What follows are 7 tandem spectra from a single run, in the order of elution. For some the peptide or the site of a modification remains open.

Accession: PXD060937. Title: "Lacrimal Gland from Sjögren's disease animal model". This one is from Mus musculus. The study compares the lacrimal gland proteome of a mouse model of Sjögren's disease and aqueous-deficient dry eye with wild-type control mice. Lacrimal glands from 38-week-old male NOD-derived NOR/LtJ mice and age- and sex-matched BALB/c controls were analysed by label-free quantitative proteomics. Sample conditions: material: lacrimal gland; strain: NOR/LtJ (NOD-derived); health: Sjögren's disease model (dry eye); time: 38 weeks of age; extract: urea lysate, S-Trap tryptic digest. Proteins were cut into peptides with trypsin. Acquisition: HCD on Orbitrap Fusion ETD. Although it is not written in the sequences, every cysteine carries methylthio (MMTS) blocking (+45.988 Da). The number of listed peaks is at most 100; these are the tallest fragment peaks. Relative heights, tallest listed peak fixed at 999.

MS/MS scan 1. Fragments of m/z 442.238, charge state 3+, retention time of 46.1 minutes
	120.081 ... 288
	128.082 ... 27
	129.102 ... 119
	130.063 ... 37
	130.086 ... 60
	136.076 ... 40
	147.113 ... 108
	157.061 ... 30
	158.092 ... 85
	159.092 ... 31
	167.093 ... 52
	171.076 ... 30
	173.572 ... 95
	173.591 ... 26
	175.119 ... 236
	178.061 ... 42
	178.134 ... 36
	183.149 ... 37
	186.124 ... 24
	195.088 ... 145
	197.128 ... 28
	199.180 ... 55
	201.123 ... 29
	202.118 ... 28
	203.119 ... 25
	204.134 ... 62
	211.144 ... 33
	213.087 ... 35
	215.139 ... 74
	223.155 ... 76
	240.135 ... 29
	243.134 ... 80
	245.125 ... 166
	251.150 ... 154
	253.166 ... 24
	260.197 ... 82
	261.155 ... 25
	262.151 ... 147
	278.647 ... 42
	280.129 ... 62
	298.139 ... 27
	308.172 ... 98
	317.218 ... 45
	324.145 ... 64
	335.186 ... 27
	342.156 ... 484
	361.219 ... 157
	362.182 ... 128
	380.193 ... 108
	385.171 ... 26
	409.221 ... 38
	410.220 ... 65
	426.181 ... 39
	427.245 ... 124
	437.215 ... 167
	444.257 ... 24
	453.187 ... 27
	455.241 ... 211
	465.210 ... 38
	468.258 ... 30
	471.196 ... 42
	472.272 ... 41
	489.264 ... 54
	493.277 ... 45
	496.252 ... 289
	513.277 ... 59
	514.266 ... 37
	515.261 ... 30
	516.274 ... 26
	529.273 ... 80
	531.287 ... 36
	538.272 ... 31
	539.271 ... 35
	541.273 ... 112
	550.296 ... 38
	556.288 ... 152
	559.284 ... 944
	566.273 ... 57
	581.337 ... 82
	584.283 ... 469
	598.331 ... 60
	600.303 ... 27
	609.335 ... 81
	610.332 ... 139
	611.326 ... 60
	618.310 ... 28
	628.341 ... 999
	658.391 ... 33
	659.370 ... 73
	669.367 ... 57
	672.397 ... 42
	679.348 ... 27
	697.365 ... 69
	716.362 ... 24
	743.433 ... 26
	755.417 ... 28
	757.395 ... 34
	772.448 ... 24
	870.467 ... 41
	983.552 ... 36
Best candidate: FGHLEIPST[-18.0106]VSR - 0.75; else FGHLEIPS[-18.0106]TVSR - 0.15
Protein: Lactoperoxidase (Lpo, Q91WA0); Taxon: Mus musculus
Peaks accounted for (top candidate): {"y1": 175.119, "y2": 262.151, "y3": 361.219, "y4": 444.257, "y5": 531.287, "y6": 628.341, "y8": 870.467, "y9": 983.552, "b3": 342.156, "b4": 455.241, "b5": 584.283, "b6": 697.365, "y1-NH3": 158.092, "y2-NH3": 245.125, "y5-H2O": 513.277, "y5-NH3": 514.266, "y6-H2O": 610.332, "b3-H2O": 324.145, "b5-H2O": 566.273, "a4": 427.245, "a5": 556.288, "a6": 669.367, "internal-GH-CO": 167.093, "internal-ST[-18.0106]": 171.076, "internal-IP-CO": 183.149, "internal-GH": 195.088, "internal-IP": 211.144, "internal-LE-CO": 215.139, "internal-HL-CO": 223.155, "internal-LE": 243.134, "internal-HL": 251.150, "internal-GHL": 308.172, "internal-HLE-H2O": 362.182, "internal-HLE": 380.193, "internal-GHLE": 437.215, "internal-HLEI": 493.277, "F immonium": 120.081}

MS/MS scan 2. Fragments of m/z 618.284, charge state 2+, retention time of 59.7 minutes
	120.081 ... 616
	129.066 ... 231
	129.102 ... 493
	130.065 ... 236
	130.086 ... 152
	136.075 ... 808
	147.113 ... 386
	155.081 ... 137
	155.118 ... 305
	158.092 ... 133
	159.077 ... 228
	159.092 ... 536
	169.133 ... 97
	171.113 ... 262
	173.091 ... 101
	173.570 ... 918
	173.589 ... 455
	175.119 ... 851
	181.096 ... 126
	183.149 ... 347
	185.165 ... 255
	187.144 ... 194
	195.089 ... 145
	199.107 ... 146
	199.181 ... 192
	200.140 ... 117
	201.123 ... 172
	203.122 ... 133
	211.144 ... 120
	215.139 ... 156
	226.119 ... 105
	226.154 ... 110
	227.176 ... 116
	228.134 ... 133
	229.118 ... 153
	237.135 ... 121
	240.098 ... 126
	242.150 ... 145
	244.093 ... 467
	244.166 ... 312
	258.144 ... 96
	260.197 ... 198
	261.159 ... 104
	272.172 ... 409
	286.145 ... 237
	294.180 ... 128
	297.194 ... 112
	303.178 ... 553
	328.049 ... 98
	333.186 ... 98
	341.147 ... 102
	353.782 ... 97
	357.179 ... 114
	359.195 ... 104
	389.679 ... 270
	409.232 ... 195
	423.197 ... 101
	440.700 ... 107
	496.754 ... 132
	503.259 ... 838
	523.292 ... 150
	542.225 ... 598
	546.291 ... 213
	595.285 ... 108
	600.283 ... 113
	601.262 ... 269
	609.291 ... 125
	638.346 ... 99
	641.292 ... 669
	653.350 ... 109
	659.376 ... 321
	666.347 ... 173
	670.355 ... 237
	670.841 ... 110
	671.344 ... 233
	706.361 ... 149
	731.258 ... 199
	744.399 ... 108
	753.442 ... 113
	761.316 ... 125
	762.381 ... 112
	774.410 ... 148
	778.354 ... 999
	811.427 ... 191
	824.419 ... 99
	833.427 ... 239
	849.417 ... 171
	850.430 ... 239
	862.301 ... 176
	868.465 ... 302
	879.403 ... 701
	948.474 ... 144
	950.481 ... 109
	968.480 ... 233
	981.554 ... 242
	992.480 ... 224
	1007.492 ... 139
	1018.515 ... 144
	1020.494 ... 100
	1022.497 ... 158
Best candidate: GADLTHVFCAR - 0.99
PTMs: only the fixed ones; Elemental formula: C52H82N16O15S2; Protein: ATP-dependent (S)-NAD(P)H-hydrate dehydratase (Naxd, Q9CZ42); Taxon: Mus musculus; Termini: one end was not made by the enzyme
Peaks accounted for: {"y1": 175.119, "y4": 542.225, "y5": 641.292, "y6": 778.354, "y6++": 389.679, "y7": 879.403, "y8": 992.480, "y8++": 496.754, "b2": 129.066, "b3": 244.093, "b4": 357.179, "b6": 595.285, "y1-NH3": 158.092, "y6-NH3": 761.316, "parent-H2O++": 609.291, "F immonium": 120.081}

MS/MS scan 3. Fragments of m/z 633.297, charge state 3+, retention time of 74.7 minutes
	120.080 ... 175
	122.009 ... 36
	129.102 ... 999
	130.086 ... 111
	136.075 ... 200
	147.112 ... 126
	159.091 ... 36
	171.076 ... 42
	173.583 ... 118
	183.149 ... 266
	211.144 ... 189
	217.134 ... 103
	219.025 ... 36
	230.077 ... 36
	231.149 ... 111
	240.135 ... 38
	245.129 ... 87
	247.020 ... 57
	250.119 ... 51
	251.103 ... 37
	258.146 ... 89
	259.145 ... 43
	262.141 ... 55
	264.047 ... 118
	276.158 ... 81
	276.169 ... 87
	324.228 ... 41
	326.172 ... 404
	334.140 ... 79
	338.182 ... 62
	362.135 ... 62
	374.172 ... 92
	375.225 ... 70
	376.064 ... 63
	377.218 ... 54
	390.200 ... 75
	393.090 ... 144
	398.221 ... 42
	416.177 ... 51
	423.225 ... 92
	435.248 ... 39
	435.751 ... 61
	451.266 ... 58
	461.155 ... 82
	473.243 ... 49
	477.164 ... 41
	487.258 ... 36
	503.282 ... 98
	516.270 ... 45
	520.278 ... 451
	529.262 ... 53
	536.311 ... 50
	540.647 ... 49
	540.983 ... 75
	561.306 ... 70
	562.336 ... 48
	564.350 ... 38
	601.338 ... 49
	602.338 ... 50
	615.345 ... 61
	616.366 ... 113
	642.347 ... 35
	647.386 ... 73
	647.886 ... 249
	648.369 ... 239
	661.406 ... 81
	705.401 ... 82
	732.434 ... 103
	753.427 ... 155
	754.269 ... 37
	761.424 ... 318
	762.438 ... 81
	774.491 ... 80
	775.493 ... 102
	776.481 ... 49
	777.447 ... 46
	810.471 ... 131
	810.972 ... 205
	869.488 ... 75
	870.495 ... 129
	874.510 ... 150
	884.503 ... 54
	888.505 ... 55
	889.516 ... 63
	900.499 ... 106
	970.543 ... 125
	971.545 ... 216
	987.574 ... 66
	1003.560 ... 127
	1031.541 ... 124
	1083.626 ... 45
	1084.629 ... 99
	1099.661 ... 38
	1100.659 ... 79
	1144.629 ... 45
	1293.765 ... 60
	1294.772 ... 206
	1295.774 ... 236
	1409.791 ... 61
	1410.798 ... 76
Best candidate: T[-18.0106]DYDNYIMFHLINEK - 0.50; else TD[-18.0106]YDNYIMFHLINEK - 0.25; else TDYD[-18.0106]NYIMFHLINEK - 0.15
Protein: Major urinary protein 4 (Mup4, P11590); Taxon: Mus musculus
Peaks accounted for (top candidate): {"y1": 147.112, "y2": 276.158, "y3": 390.200, "y4": 503.282, "y5": 616.366, "y6": 753.427, "y6++": 377.218, "y7": 900.499, "y8": 1031.541, "y8++": 516.270, "y9": 1144.629, "b3": 362.135, "b4": 477.164, "b6": 754.269, "y1-H2O": 129.102, "y1-NH3": 130.086, "y2-H2O": 258.146, "a2": 171.076, "a3": 334.140, "F immonium": 120.080, "Y immonium": 136.075}

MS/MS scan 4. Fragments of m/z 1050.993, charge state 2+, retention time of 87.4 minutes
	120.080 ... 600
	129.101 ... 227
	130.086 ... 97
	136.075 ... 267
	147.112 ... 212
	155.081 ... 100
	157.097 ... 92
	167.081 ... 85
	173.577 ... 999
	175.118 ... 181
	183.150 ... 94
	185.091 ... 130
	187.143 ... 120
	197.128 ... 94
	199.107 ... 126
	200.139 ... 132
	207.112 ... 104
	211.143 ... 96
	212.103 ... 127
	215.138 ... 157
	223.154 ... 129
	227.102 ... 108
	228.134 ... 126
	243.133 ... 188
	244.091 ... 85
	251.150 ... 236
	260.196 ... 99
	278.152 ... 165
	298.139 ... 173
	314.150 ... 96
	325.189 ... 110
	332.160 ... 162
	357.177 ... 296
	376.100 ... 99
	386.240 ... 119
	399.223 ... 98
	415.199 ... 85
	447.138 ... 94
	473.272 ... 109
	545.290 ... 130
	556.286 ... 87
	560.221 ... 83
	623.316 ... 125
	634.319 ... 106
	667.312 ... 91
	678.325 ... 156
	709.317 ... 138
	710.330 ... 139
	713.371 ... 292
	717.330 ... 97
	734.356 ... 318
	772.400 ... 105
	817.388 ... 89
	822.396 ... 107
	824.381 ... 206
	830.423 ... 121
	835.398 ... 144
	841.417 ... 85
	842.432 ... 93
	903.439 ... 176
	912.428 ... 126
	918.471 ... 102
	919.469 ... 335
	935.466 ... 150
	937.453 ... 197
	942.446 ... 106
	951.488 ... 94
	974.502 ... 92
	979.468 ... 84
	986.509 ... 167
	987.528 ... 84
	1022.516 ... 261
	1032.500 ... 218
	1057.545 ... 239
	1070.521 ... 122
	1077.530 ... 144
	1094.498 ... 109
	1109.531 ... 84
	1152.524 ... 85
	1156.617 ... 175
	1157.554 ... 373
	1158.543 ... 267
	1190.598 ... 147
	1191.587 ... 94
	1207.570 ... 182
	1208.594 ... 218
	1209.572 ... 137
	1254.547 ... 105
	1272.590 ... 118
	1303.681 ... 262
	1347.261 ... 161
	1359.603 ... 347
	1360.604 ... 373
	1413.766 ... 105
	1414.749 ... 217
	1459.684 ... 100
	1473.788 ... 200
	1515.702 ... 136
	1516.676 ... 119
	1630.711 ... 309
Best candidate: LENIN[+0.9840]GVSDGYLNSLCSVR as its M+1 isotope - 0.90
PTMs: deamidation on N5; Elemental formula: C87H142N24O32S2; Protein: Desmoplakin (Dsp, E9Q557); Taxon: Mus musculus
Peaks accounted for: {"y1": 175.118, "y6": 710.330, "y7": 824.381, "y8": 937.453, "y10": 1157.554, "y11": 1272.590, "y12": 1359.603, "y14": 1515.702, "y15": 1630.711, "b2": 243.133, "b3": 357.177, "y11-H2O": 1254.547, "b14-H2O": 1459.684, "a2": 215.138, "Y immonium": 136.075, "y12 13C": 1360.604}

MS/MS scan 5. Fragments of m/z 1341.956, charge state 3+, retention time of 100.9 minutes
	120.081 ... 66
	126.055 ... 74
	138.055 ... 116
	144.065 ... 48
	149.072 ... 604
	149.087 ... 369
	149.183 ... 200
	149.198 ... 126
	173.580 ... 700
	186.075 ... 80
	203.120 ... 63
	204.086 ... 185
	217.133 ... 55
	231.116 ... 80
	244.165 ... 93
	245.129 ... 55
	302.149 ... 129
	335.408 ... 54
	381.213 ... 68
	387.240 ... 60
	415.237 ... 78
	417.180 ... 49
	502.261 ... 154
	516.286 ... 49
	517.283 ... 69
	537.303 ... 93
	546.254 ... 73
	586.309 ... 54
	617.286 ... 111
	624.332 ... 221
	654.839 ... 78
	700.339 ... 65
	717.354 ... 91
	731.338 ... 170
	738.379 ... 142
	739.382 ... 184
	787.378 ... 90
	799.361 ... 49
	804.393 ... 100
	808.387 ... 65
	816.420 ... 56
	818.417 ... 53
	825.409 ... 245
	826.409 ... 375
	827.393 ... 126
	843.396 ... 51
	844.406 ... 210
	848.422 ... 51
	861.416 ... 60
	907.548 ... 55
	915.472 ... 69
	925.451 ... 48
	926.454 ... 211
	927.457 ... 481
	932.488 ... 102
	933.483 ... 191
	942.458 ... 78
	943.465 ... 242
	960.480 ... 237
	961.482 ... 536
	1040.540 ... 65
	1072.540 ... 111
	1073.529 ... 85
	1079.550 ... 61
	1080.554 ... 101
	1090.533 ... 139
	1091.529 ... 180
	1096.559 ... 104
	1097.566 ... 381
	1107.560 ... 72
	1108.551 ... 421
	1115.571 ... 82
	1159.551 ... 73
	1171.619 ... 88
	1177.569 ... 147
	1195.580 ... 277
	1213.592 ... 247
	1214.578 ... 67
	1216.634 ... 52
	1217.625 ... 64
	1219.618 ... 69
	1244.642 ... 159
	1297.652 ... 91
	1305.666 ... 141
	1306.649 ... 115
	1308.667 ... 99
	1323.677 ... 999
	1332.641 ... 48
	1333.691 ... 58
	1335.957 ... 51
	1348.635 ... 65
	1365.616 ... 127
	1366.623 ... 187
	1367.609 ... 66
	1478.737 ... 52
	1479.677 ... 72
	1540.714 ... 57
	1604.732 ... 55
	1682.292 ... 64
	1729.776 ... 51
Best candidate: DLGMMIHEQGDMIDSIEAN[+0.9840]VESAEVHVQQANQQLSR - 0.20; else DLGMMIHEQGDMIDSIEANVESAEVHVQQANQQLSR as its M+1 isotope - 0.05
Peaks accounted for (top candidate): {"y7": 816.420, "y9": 1072.540, "y10": 1171.619, "y10++": 586.309, "y11": 1308.667, "y11++": 654.839, "y22++": 1219.618, "y30++": 1682.292, "b4": 417.180, "b28++": 1540.714, "b29++": 1604.732, "y2-NH3": 245.129, "y8-NH3": 927.457, "parent-H2O+++": 1335.957}

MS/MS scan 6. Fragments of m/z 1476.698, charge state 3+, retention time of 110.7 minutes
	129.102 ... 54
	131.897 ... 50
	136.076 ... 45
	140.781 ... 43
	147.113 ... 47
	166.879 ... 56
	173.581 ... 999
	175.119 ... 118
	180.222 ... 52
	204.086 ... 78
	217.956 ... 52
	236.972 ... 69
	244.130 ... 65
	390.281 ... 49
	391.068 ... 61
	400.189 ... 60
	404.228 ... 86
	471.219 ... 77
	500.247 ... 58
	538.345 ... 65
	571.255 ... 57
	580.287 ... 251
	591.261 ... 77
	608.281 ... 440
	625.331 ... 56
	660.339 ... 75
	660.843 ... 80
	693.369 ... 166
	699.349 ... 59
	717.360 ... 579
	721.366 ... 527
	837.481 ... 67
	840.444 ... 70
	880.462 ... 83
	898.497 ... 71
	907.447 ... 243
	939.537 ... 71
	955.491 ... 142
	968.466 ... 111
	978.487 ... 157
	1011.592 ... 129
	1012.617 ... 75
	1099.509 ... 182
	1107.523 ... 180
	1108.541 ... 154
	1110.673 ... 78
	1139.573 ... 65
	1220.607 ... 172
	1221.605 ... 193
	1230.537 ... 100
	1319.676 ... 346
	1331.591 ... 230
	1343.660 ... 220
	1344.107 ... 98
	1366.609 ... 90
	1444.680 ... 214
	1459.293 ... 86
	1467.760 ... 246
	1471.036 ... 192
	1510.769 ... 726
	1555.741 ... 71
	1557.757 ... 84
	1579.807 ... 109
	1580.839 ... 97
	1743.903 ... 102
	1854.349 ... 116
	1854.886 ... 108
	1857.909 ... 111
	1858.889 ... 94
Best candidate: AAEQAHLWAELVFLYDKYEEYDNAIITMMNHPTDAWK as its M+1 isotope - 0.95; else AAEQAHLWAELVFLYDKYEEYDN[+0.9840]AIITMMNHPTDAWK - 0.05
PTMs: none; Elemental formula: C203H292N48O60S2
Peaks accounted for (top candidate): {"y1": 147.113, "y3": 404.228, "y6": 717.360, "y8": 968.466, "y9": 1099.509, "y10": 1230.537, "y11": 1331.591, "y12": 1444.680, "y13": 1557.757, "b4": 400.189, "b5": 471.219, "b6": 608.281, "b7": 721.366, "b8": 907.447, "b9": 978.487, "b10": 1107.523, "b11": 1220.607, "b12": 1319.676, "b12++": 660.339, "b14": 1579.807, "b16": 1857.909, "b19++": 1139.573, "y1-H2O": 129.102, "y6-H2O": 699.349, "b6-NH3": 591.261, "a3": 244.130, "a6": 580.287, "a7": 693.369, "internal-PTDAW": 571.255, "Y immonium": 136.076, "b12++ 13C": 660.843, "b11 13C": 1221.605}

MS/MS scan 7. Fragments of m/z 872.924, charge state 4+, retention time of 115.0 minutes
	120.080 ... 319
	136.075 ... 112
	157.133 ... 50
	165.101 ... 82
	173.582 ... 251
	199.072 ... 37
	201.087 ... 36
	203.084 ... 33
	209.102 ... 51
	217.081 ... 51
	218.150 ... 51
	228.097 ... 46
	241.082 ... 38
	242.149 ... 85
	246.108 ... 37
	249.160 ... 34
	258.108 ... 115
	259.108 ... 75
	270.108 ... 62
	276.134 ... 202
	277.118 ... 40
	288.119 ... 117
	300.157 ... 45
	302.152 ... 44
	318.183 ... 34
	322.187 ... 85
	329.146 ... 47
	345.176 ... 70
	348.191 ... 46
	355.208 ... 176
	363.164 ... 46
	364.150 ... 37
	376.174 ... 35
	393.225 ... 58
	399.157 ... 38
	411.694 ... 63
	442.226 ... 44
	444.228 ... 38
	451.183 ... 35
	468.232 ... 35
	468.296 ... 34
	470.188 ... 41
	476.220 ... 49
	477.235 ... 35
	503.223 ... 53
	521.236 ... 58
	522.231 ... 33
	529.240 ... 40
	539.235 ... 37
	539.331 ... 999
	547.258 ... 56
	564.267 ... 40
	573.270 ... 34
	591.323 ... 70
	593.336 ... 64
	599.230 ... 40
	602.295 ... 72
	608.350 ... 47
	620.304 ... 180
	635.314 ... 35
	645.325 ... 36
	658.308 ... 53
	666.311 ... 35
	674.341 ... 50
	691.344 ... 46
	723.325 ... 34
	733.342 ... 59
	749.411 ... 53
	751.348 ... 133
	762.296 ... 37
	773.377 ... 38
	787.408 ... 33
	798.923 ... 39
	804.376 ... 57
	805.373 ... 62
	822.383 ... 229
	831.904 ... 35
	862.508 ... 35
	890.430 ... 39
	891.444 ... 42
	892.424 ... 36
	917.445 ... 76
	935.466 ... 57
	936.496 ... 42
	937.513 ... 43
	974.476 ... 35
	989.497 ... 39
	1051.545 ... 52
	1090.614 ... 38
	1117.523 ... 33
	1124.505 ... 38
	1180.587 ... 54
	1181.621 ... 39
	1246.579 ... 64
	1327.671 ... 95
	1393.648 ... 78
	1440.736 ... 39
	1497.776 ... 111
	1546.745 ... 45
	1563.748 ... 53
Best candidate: FQSSAVMALQEASEAYLVGLFEDTNVCAIHAK - 0.75
Peaks accounted for: {"y2": 218.150, "y3": 355.208, "y4": 468.296, "y5": 539.331, "y7": 787.408, "y10": 1117.523, "y11": 1246.579, "y12": 1393.648, "y14": 1563.748, "y15++": 831.904, "b2": 276.134, "b3": 363.164, "b5": 521.236, "b6": 620.304, "b7": 751.348, "b8": 822.383, "b9": 935.466, "y14-H2O++": 773.377, "b2-NH3": 259.108, "b5-H2O": 503.223, "b6-H2O": 602.295, "b7-H2O": 733.342, "b8-H2O": 804.376, "b9-H2O": 917.445, "internal-SE-H2O": 199.072, "internal-EA": 201.087, "internal-MA": 203.084, "internal-HA": 209.102, "internal-SE": 217.081, "internal-SSA-H2O": 228.097, "internal-LQ": 242.149, "internal-SSA": 246.108, "internal-QE": 258.108, "internal-EAS-H2O": 270.108, "internal-FE": 277.118, "internal-EAS": 288.119, "internal-AVM": 302.152, "internal-GLF": 318.183, "internal-AIH": 322.187, "internal-QEA": 329.146, "internal-SSAV": 345.176, "internal-AYL": 348.191, "internal-EAY": 364.150, "internal-AIHA": 393.225, "internal-MALQ": 444.228, "internal-SEAY": 451.183, "internal-EAYL": 477.235, "F immonium": 120.080, "Y immonium": 136.075}